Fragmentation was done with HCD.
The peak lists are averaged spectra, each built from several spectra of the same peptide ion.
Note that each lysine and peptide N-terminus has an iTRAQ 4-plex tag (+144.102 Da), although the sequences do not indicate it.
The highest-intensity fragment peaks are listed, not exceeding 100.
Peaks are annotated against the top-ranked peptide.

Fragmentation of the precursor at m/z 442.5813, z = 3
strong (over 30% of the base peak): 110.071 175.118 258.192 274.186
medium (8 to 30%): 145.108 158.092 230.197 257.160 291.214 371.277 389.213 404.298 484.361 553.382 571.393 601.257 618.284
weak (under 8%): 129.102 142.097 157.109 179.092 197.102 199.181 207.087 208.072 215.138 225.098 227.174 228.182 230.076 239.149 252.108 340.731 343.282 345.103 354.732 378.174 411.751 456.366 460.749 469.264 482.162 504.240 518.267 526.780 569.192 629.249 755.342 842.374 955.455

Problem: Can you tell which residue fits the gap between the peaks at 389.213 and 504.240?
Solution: The peaks are 115.027 apart, matching aspartate (D) with residue mass 115.027.

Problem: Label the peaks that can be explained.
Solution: imm(H) at 110.071, cleaved tag at 145.108, y_1-H2O at 157.109, y_1-NH3 at 158.092, y_1 at 175.118, int(SH-CO) at 197.102, int(II-CO) at 199.181, int(SH-H2O) at 207.087, int(SH) at 225.098, int(II) at 227.174, int(ND) at 230.076, a_1 at 230.197, int(HN) at 252.108, y_2-NH3 at 257.160, b_1 at 258.192, y_2 at 274.186, a_2 at 343.282, int(NDD) at 345.103, b_5^2+ at 354.732, b_2 at 371.277, y_6^2+ at 378.174, y_3 at 389.213, b_6^2+ at 411.751, a_3 at 456.366, b_7-NH3^2+ at 460.749, b_7^2+ at 469.264, int(HNDD) at 482.162, b_3 at 484.361, y_4 at 504.240, b_8-NH3^2+ at 518.267, b_8^2+ at 526.780, b_4-H2O at 553.382, b_4 at 571.393, y_5-NH3 at 601.257, y_5 at 618.284, y_6 at 755.342, y_7 at 842.374, y_8 at 955.455

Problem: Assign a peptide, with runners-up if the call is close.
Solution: LIISHNDDVR
Reliability: 0.99
Runners-up: none

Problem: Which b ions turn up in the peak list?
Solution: b1, b2, b3, b4, b5, b6, b7 and b8.

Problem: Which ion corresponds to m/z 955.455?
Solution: The ion y_8 accounts for m/z 955.455: the last 8 residues (ISHNDDVR), charge 1+.

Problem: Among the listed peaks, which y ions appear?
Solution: y1, y2, y3, y4, y5, y6, y7 and y8.